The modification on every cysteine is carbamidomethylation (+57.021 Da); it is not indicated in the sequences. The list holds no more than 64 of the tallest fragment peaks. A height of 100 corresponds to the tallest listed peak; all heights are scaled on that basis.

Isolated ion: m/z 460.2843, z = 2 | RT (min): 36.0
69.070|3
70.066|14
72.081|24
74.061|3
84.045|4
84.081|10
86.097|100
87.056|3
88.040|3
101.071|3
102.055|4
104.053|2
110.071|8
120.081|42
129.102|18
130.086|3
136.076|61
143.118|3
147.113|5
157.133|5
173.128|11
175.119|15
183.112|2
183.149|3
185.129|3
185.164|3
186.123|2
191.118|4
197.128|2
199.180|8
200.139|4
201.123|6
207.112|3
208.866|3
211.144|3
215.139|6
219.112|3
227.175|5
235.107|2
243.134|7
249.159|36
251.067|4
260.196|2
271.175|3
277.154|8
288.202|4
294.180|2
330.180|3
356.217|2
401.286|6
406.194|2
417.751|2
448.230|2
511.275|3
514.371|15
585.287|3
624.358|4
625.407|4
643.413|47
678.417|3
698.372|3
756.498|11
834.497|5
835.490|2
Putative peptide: YLEIILR (0.50) / YIELLLR (0.50)
Annotated peaks under the best match:
imm(E-H2O): 84.05
imm(L/I): 86.10
imm(E): 102.06
imm(Y): 136.08
y1+: 175.12
int. II-CO: 199.18
int. LE-CO: 215.14
int. II: 227.18
int. LE: 243.13
a2+: 249.16
y2-NH3+: 271.18
b2+: 277.15
y2+: 288.20
int. LEI: 356.22
y3+: 401.29
b3+: 406.19
y4+: 514.37
y5-H2O+: 625.41
y5+: 643.41
y6+: 756.50

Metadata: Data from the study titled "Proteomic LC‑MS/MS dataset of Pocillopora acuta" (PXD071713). Material from Pocillopora acuta was analysed. Sample details: material: whole larvae (pool of 10); time: stage 4 settler. Digestion enzyme: trypsin. Spectra were acquired by HCD fragmentation; the instrument was Q Exactive HF.